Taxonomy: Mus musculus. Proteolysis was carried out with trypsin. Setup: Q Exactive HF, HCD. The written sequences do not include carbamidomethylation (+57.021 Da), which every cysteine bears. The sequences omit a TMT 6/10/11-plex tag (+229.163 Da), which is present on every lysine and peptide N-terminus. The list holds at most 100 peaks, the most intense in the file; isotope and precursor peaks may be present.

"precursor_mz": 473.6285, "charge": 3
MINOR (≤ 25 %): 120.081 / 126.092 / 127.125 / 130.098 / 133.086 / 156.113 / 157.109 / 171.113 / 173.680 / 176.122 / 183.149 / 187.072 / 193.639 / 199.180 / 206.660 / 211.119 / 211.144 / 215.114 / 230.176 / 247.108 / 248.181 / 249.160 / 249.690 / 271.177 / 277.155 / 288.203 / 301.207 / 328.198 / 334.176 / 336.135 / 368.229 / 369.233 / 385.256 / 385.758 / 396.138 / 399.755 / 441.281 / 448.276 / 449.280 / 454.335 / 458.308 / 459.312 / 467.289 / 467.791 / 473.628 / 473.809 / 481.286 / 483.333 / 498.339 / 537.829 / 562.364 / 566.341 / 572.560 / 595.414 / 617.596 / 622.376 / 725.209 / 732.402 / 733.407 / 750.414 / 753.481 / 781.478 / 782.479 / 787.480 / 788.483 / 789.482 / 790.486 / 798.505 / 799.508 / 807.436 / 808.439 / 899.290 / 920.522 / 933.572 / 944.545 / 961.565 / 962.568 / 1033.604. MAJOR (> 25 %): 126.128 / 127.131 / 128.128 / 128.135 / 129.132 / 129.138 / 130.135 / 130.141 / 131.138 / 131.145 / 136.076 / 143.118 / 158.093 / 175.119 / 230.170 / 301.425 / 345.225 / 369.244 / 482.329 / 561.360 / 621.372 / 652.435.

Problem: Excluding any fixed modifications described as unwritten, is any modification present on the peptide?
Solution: No, there is none to report.

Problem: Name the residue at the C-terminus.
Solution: Arginine, R.

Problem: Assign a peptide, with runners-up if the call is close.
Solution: RLLGEYIGIR
Assignment confidence: very strong

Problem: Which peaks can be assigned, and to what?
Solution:
tag reporter	126.13
tag reporter	127.13
tag reporter	127.13
tag reporter	128.13
tag reporter	128.14
tag reporter	129.13
tag reporter	129.14
tag reporter	130.14
tag reporter	130.14
tag reporter	131.14
tag reporter	131.15
Imm-Y	136.08
LG-CO internal	143.12
y1-H2O	157.11
y1-NH3	158.09
LG internal	171.11
y1	175.12
y1 M+1	176.12
GE internal	187.07
b1²⁺	193.64
intact tag	230.17
YI-CO internal	249.16
y2-NH3	271.18
YI internal	277.16
y2	288.20
y3-NH3	328.20
YIG internal	334.18
y3	345.23
b5²⁺	399.76
y4-NH3	441.28
y4	458.31
y4 M+1	459.31
precursor³⁺	473.63
b6²⁺	481.29
b2-NH3	482.33
b2-NH3 M+1	483.33
b7²⁺	537.83
b8²⁺	566.34
b3-NH3	595.41
y5	621.37
y5 M+1	622.38
b4-NH3	652.44
y6-H2O	732.40
y6-H2O M+1	733.41
y6	750.41
b5-NH3	781.48
b5-NH3 M+1	782.48
b5	798.51
b5 M+1	799.51
y7	807.44
y7 M+1	808.44
y8	920.52
a6	933.57
b6-NH3	944.55
b6	961.57
b6 M+1	962.57
y9	1033.60

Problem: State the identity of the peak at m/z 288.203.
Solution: The signal at m/z 288.203 corresponds to y2, namely the last 2 residues (IR), charge 1+.